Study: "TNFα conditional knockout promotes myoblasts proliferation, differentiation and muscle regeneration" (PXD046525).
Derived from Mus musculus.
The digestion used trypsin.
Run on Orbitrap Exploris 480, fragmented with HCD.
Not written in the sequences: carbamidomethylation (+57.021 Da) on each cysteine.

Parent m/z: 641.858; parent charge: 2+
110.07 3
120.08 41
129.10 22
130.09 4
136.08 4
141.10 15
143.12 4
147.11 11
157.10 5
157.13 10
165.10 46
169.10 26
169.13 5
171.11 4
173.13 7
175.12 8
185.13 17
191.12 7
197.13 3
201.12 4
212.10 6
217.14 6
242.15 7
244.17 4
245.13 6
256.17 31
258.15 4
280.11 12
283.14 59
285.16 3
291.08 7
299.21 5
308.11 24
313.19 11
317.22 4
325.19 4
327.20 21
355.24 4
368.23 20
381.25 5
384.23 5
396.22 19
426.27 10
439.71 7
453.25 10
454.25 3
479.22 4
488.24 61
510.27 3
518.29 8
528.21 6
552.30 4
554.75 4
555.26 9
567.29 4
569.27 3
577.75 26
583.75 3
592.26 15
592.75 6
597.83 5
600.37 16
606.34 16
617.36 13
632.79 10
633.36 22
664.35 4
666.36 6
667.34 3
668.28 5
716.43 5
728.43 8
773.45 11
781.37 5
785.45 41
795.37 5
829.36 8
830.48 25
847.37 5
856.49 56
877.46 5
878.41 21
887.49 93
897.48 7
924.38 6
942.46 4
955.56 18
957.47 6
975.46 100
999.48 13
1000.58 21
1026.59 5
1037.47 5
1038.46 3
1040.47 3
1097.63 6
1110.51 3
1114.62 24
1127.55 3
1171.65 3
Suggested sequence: GQPLSRPFPQR (prob. 25%); alternatively none of these (prob. 75%)
Measured neutral mass: 1281.701 Da
Fragment ions:
| m/z | ion |
|---|---|
| 120.08 | imm F |
| 175.12 | y1 |
| 283.14 | b3 |
| 368.23 | a4 |
| 396.22 | b4 |
| 887.49 | y7 |
| 1000.58 | y8 |
| 1097.63 | y9 |
Probable second peptide in the scan: GVQGFQDYIEK/2 at m/z 642.32, with y1 147.11, b2 157.10, b3 285.16, y4 552.30, y5 667.34, y7 942.46, y8 999.48, y9 1127.55